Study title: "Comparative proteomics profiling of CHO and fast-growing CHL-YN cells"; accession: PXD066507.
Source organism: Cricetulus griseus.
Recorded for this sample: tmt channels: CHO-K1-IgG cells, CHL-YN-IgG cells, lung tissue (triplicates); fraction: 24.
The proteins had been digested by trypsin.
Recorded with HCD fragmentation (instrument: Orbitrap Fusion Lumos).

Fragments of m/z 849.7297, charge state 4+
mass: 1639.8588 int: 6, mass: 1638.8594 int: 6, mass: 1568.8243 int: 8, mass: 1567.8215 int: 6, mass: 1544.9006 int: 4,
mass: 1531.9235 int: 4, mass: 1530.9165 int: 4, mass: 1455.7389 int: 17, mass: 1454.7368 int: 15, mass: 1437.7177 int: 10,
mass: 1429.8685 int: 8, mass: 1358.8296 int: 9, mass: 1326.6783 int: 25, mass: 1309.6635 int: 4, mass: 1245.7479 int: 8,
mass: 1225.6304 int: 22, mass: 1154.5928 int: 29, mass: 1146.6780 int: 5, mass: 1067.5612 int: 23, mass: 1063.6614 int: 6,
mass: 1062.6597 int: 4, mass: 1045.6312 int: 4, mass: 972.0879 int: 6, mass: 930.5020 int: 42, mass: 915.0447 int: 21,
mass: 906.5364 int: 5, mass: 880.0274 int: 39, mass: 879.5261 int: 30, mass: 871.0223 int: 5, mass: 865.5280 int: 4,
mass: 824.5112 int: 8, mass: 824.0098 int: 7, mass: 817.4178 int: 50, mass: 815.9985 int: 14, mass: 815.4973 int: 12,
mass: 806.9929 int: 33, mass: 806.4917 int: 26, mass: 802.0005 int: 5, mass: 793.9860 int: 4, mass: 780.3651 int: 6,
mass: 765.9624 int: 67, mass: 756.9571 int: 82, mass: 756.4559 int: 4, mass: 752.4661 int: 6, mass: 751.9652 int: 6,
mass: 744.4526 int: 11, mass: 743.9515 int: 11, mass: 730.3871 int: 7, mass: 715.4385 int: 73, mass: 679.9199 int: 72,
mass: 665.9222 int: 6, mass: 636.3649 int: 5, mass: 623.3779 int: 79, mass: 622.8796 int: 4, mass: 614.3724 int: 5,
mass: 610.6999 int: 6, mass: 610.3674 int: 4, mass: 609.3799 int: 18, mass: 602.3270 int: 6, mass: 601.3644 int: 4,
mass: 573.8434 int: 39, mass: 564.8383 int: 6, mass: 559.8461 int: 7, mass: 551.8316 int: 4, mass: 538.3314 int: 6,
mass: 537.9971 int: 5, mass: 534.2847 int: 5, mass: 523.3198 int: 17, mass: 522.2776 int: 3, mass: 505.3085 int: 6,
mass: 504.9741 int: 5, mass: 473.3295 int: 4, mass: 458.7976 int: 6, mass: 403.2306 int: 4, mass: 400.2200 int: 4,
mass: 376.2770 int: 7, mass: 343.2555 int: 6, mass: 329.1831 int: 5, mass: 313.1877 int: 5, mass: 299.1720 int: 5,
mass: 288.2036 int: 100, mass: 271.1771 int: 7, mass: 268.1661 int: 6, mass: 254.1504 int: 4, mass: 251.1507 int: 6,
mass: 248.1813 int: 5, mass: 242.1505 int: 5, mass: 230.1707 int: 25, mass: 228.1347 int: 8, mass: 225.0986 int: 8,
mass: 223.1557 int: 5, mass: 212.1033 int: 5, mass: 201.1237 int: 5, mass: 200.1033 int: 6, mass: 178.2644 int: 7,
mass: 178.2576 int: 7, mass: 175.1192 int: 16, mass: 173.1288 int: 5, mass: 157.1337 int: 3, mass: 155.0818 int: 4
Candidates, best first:
  (tmt)-LSK(tmt)EETVLATVQALQTASHLSQQADLR | 99%
Modifications: a TMT 6/10/11-plex tag on the N-terminus and a TMT 6/10/11-plex tag on K3
Calculated monoisotopic mass: 3394.8826 Da
Mass error: +2.1 ppm
Matched intensity: 83%
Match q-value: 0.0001
Precursor neutral mass: 3394.890 Da
Fragment ions:
173.13 → TV-CO internal
175.12 → y1
200.10 → QA internal
201.12 → TV internal
223.16 → HL-CO internal
225.10 → SH internal
228.13 → VQ internal
230.17 → whole tag
242.15 → LQ internal
251.15 → HL internal
271.18 → y2-NH3
288.20 → y2
299.17 → VQA internal
313.19 → QAL internal
329.18 → TVQ internal
343.26 → b1
400.22 → ATVQ internal
403.23 → y3
458.80 → b4^2
523.32 → b5^2
534.28 → y9^2
564.84 → b6-H2O^2
573.84 → b6^2
602.33 → y5
614.37 → b7-H2O^2
623.38 → b7^2
679.92 → b8^2
715.44 → b9^2
730.39 → y6
756.96 → b10-H2O^2
765.96 → b10^2
806.49 → b11-H2O^2
806.99 → b11-H2O^2 iso1
815.50 → b11^2
816.00 → b11^2 iso1
817.42 → y7
879.53 → b12^2
880.03 → b12^2 iso1
906.54 → b13-NH3^2
915.04 → b13^2
930.50 → y8
1045.63 → b5
1067.56 → y9
1146.68 → b6
1154.59 → y10
1225.63 → y11
1245.75 → b7
1309.66 → y12-NH3
1326.68 → y12
1358.83 → b8
1429.87 → b9
1437.72 → y13-NH3
1454.74 → y13
1455.74 → y13 iso1
1530.92 → b10
1531.92 → b10 iso1
1567.82 → y14
1568.82 → y14 iso1
1638.86 → y15
1639.86 → y15 iso1